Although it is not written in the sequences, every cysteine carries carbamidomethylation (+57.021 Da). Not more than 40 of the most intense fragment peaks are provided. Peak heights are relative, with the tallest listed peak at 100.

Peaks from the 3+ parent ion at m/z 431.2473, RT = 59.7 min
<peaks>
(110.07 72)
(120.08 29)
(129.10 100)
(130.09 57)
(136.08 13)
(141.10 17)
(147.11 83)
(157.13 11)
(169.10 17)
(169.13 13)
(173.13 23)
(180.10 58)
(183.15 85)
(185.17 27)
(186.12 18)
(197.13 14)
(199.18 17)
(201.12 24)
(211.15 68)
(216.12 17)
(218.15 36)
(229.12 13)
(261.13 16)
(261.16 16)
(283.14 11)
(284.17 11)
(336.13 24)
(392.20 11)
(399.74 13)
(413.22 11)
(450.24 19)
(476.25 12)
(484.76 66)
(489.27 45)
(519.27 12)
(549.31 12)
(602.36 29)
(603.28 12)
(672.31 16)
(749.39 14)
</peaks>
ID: PLLPANHVTMAK (0.99)
Modified residues: none
Calculated mass: 1290.7118 Da
Precursor error: +6.4 ppm
Matched intensity: 60%
Source protein: Isoleucine--tRNA ligase, mitochondrial (IARS2, Q9NSE4)
Location: 375-386
Neutral mass: 1290.720 Da
Order taken from the database: P1-L2, P4-H7, T9-M10
Interpreted peaks:
m/z 147.11: y1
m/z 218.15: y2
m/z 450.24: y4
m/z 549.31: y5
m/z 484.76: y9(2+)
m/z 211.15: b2
m/z 129.10: y1-18
m/z 130.09: y1-17
m/z 201.12: y2-17
m/z 476.25: y9-17(2+)
m/z 183.15: a2
m/z 141.10: int. PA-28
m/z 169.10: int. PA
m/z 283.14: int. PAN
m/z 519.27: int. PANHV
m/z 110.07: immonium H

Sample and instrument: The biological source of the sample is Homo sapiens. Sample details: method: Q Exactive, LC-MS/MS. MS2 fragmentation method: HCD.